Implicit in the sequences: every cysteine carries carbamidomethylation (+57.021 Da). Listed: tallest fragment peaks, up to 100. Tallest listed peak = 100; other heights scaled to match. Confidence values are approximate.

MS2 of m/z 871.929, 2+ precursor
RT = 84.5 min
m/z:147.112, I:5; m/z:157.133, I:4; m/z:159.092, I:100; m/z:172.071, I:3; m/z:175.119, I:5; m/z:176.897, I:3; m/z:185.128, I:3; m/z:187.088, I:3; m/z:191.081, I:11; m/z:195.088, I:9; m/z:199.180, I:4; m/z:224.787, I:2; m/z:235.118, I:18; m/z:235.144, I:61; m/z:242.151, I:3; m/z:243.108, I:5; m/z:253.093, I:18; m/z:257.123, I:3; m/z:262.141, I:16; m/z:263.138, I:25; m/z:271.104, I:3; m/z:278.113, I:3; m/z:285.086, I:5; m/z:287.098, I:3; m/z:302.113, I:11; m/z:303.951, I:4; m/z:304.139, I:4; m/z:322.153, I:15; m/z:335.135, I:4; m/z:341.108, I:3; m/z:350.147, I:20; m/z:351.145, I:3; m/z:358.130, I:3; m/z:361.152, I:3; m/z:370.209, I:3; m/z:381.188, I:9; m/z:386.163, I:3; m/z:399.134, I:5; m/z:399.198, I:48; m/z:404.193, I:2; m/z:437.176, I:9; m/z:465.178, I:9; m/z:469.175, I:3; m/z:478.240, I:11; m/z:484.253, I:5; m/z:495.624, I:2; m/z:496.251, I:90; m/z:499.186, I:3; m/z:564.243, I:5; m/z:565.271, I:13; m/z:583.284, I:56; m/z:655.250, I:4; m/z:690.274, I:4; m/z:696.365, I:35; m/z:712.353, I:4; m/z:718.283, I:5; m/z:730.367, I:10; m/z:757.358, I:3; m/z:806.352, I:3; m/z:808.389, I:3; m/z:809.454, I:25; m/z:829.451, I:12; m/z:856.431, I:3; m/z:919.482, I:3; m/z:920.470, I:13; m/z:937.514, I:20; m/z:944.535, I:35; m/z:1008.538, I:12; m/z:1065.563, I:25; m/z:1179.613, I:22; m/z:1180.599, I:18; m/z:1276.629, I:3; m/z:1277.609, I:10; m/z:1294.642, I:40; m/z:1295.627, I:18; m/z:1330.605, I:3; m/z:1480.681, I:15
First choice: VYWDNGAQIISPHDK (high, 99%)
Modifications: none
Elemental formula: C79H115N21O24
Calculated monoisotopic mass: 1741.8424 Da
Intensity explained: 77%
Protein's organism: Homo sapiens
Precursor neutral mass: 1741.843 Da
Residues the ladder does not order: V1-Y2
Peak identities:
y1 147.11
y2 262.14
y3 399.20
y4 496.25
y5 583.28
y6 696.37
y7 809.45
y8 937.51
y9 1008.54
y10 1065.56
y11 1179.61
y12 1294.64
b2 263.14
b4 564.24
b7 806.35
y3-18 381.19
y4-18 478.24
y5-18 565.27
y8-18 919.48
y8-17 920.47
y12-18 1276.63
y12-17 1277.61
b6-17 718.28
a2 235.14
internal NG 172.07
internal PH 235.12
internal QI 242.15
internal NGA 243.11
internal HD 253.09
internal GAQ 257.12
internal DNG 287.10
internal WD 302.11
internal SPH-18 304.14
internal SPH 322.15
internal YW 350.15
internal GAQI 370.21
internal SPHD 437.18
internal YWD 465.18
imm(W) 159.09

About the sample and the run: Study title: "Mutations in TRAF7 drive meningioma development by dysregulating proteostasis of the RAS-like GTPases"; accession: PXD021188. The sample was taken from Homo sapiens. The study asks how loss of the E3 ubiquitin ligase TRAF7, mutated in meningioma, rewires the proteome of primary meningeal cells. These shotgun proteome runs likely compare TRAF7 knockdown (shTRAF7) with GFP control knockdown (shGFP), in triplicate. Tryptic digests of meningeal cells; about 3 µg peptides on an Ultimate 3000 RSLCnano with in-house C18 column and 140 min gradient, coupled to a Q Exactive HF; data-dependent top-16 acquisition, positive mode, HCD. The sample: material: primary meningeal cells; extract: tryptic digest, total proteome. Digestion: trypsin. Instrument: Q Exactive HF.